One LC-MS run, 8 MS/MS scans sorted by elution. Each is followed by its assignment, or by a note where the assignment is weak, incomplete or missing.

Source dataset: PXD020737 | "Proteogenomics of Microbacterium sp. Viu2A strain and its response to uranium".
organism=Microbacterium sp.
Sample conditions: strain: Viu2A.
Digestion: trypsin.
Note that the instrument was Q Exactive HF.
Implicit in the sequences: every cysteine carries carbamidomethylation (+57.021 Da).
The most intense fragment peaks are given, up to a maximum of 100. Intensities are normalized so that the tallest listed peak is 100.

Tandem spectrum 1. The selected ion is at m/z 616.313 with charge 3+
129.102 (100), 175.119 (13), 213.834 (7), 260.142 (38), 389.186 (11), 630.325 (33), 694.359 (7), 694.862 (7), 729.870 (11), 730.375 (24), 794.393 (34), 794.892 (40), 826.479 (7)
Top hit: MKEAQGPTPAGTSRPYR, probability 90%
Monoisotopic mass: 1845.9156 Da
Labelled peaks: 175.119 y1; 630.325 y12^2; 694.359 y13^2; 729.870 y14^2; 794.393 y15^2; 260.142 b2; 389.186 b3; 694.862 y13^2 iso1; 794.892 y15^2 iso1

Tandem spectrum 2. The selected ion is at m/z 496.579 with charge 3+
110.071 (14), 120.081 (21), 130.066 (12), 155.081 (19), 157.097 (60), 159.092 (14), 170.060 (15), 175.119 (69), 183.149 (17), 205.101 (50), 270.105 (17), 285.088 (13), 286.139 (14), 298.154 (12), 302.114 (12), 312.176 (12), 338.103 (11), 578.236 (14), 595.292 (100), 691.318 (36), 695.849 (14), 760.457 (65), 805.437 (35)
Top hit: DGLQPGDPLPGEHR, probability 90%
Monoisotopic mass: 1486.7165 Da
Labelled peaks: 175.119 y1; 312.176 y2; 595.292 y5; 298.154 y5^2; 805.437 y7; 286.139 b3; 110.071 imm H

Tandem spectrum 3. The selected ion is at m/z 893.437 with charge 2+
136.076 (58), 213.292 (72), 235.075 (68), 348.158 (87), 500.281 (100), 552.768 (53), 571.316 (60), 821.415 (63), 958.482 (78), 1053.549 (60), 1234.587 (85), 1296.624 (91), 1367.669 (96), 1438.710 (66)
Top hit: M(ox)SLAAGADMITHAPLDR, probability 90%
Monoisotopic mass: 1784.8549 Da
Labelled peaks: 500.281 y4; 571.316 y5; 1053.549 y9; 1296.624 y12; 1367.669 y13; 1438.710 y14; 235.075 b2; 348.158 b3

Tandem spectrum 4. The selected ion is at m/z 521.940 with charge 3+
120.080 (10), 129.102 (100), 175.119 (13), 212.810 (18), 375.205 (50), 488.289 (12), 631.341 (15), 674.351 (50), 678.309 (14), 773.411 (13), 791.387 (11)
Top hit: GKTEFDIVGELPMK, probability 90%
Monoisotopic mass: 1562.8014 Da
Labelled peaks: 375.205 y3; 488.289 y4; 674.351 y6; 773.411 y7; 678.309 b6; 791.387 b7; 129.102 y1-H2O; 120.080 imm F

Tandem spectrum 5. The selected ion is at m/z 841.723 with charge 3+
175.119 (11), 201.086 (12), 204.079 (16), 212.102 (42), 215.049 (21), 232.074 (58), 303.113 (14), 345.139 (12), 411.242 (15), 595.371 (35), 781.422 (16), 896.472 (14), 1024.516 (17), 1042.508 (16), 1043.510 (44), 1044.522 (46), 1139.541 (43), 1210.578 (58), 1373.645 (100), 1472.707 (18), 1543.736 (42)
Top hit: ACAEAGYASVAVYADQDADALHVR, probability 99%
Monoisotopic mass: 2522.1496 Da
Labelled peaks: 175.119 y1; 411.242 y3; 595.371 y5; 781.422 y7; 896.472 y8; 1024.516 y9; 1139.541 y10; 1210.578 y11; 1373.645 y12; 1472.707 y13; 1543.736 y14; 232.074 b2; 303.113 b3; 204.079 a2; 201.086 internal AE

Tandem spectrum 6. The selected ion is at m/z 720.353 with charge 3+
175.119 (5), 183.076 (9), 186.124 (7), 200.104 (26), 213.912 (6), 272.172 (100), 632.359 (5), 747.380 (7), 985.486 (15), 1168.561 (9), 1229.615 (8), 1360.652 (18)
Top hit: AQAETGAAVMMITHDMGVVAR, probability 90%
Monoisotopic mass: 2158.0333 Da
Labelled peaks: 175.119 y1; 632.359 y6; 747.380 y7; 985.486 y9; 1229.615 y11; 1360.652 y12; 200.104 b2; 183.076 b2-NH3

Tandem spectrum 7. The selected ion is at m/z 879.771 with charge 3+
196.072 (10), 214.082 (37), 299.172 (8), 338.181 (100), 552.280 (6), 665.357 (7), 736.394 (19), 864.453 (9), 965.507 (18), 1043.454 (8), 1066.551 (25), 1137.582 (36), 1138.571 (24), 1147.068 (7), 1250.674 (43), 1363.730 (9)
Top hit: GSSLSNSFNENHILATTQAIVDYR, probability 90%
Monoisotopic mass: 2636.2831 Da
Labelled peaks: 338.181 y2; 552.280 y4; 665.357 y5; 736.394 y6; 864.453 y7; 965.507 y8; 1066.551 y9; 1137.582 y10; 1250.674 y11; 1147.068 y20^2; 1138.571 y20-NH3^2; 214.082 b3-H2O

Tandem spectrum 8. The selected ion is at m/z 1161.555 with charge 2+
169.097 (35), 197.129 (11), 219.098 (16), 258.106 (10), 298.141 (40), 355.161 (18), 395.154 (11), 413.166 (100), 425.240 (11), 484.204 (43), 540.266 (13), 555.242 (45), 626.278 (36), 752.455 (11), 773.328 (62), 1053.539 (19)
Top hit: LSLEPVLDDAPAADAAPAEDAAAE, probability 60%
Labelled peaks: 219.098 y2; 773.328 y8; 752.455 b7; 1053.539 b10; 425.240 b4-H2O; 258.106 internal AAD; 298.141 internal PAE; 355.161 internal DAPA; 413.166 internal PAED; 484.204 internal PAEDA; 540.266 internal PVLDD; 555.242 internal PAEDAA